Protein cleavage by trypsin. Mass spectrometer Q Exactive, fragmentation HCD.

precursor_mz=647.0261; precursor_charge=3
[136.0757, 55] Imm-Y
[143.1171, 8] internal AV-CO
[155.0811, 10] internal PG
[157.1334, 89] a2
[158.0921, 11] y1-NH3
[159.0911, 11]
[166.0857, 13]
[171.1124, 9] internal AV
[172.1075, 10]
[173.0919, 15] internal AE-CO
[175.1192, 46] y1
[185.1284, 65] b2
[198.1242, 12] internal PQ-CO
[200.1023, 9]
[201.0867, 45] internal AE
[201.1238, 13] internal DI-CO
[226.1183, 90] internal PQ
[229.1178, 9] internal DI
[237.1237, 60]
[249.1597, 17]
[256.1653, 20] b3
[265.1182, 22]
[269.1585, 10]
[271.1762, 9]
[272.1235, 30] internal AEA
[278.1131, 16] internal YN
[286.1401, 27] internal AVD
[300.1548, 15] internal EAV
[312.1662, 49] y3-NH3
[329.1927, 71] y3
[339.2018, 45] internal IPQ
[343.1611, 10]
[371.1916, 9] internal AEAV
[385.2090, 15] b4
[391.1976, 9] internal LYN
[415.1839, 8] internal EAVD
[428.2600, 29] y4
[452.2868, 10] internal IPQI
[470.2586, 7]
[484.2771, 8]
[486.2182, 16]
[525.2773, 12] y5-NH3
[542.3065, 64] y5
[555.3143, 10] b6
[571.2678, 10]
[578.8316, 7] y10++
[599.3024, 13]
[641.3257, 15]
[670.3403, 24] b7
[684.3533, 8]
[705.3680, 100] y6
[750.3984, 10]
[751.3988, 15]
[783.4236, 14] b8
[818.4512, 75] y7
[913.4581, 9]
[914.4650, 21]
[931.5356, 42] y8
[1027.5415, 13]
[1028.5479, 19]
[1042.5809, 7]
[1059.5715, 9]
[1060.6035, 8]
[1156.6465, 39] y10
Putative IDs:
- AIAEAVDIPQILYNVPGR [99%]
Cleavages seen: 13 of 17
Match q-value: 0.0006
Precursor neutral mass: 1938.056 Da
Order taken from the database: A1-I2, A5-V6, P9-Q10, P16-G17